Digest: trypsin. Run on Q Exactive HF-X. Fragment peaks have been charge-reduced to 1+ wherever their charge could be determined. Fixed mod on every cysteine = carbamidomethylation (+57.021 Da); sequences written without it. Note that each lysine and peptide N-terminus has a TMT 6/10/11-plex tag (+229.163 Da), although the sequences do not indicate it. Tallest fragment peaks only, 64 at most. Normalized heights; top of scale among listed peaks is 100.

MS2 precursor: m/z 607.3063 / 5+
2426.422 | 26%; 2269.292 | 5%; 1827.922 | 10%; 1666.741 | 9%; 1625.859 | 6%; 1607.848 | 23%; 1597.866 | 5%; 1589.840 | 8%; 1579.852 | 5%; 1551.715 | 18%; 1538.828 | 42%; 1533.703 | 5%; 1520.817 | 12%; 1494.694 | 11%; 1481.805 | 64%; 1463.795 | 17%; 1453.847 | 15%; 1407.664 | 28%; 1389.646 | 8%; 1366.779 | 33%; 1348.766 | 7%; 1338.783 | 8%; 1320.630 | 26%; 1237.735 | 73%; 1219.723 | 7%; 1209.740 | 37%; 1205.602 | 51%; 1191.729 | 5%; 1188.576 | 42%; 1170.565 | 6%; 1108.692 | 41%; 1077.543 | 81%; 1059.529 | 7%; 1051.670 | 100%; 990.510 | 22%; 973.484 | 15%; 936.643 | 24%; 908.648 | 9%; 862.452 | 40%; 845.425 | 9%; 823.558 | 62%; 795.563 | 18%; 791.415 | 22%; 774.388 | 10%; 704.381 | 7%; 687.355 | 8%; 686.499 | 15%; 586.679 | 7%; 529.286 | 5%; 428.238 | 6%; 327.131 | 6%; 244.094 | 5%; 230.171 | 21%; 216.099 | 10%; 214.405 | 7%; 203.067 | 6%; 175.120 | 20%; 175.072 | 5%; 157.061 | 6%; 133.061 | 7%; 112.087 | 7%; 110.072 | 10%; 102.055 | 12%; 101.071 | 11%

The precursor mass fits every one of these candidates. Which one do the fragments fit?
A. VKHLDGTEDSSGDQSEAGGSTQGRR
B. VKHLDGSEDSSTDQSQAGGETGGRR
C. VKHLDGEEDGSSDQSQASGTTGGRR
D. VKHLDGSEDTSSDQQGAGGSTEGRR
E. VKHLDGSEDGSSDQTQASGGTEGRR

VKHLDGEEDGSSDQSQASGTTGGRR, option C. Matched b and y ions: 9 for A, 6 for B, 23 for C, 6 for D and 6 for E.

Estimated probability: 99%
Annotated peaks: {"101.07": "Imm-Q", "102.06": "Imm-E", "110.07": "Imm-H", "112.09": "Imm-R-NH3", "157.06": "internal-SS-H2O", "175.07": "internal-SS", "175.12": "y1", "203.07": "internal-SD", "216.10": "internal-QS", "230.17": "whole tag", "244.09": "internal-DQ", "428.24": "y4-NH3", "529.29": "y5-NH3", "686.50": "b2", "687.36": "y7-NH3", "704.38": "y7", "774.39": "y8-NH3", "791.42": "y8", "795.56": "a3", "823.56": "b3", "845.43": "y9-NH3", "862.45": "y9", "908.65": "a4", "936.64": "b4", "973.48": "y10-NH3", "990.51": "y10", "1051.67": "b5", "1059.53": "y11-H2O", "1077.54": "y11", "1108.69": "b6", "1188.58": "y12-NH3", "1205.60": "y12", "1209.74": "a7", "1219.72": "b7-H2O", "1237.74": "b7", "1320.63": "y13", "1338.78": "a8", "1348.77": "b8-H2O", "1366.78": "b8", "1389.65": "y14-H2O", "1407.66": "y14", "1463.80": "b9-H2O", "1481.81": "b9", "1494.69": "y15", "1520.82": "b10-H2O", "1533.70": "y16-H2O", "1538.83": "b10", "1551.72": "y16", "1597.87": "a11", "1607.85": "b11-H2O", "1625.86": "b11", "1666.74": "y17", "1827.92": "b13"}